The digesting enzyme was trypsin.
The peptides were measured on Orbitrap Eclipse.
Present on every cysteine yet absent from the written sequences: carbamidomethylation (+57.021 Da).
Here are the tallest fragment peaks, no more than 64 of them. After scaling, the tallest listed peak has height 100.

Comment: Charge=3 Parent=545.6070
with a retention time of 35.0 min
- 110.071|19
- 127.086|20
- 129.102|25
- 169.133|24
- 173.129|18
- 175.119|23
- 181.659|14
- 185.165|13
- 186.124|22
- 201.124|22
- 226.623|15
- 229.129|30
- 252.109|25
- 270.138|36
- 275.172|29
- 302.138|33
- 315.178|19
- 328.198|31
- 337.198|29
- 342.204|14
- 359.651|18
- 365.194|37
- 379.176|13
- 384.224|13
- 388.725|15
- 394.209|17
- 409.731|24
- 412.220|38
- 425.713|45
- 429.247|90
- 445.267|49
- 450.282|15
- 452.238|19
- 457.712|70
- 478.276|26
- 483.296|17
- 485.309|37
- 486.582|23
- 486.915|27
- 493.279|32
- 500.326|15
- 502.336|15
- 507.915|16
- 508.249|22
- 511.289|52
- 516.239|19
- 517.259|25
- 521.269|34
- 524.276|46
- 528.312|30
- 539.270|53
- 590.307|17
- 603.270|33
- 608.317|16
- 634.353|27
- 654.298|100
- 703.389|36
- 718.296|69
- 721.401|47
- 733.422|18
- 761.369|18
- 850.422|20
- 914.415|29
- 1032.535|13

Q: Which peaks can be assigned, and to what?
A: 175.119 -> y1+ +R, 379.176 -> y3+ +M(ox)G, 516.239 -> y4+ +H, 603.270 -> y5+ +S, 302.138 -> y5++, 718.296 -> y6+ +D, 359.651 -> y6++, 914.415 -> y8+ +PV, 457.712 -> y8++, 761.369 -> y14++, 507.915 -> y14+++, 365.194 -> b4+, 478.276 -> b5+ +L, 721.401 -> b7+ +KD, 409.731 -> b8++ +P, 1032.535 -> b10+ +VD, 315.178 -> y3-CH4SO+, 452.238 -> y4-CH4SO+, 539.270 -> y5-CH4SO+, 270.138 -> y5-CH4SO++, 654.298 -> y6-CH4SO+, 850.422 -> y8-CH4SO+, 425.713 -> y8-CH4SO++, 703.389 -> b7-H2O+, 337.198 -> a4+, 450.282 -> a5+, 524.276 -> parent-CH4SO+++, 252.109 -> internal GGH, 110.071 -> imm H, 508.249 -> y14+++ iso1

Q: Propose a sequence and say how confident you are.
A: IGGHLKDPVDSHM(ox)GR [0.99]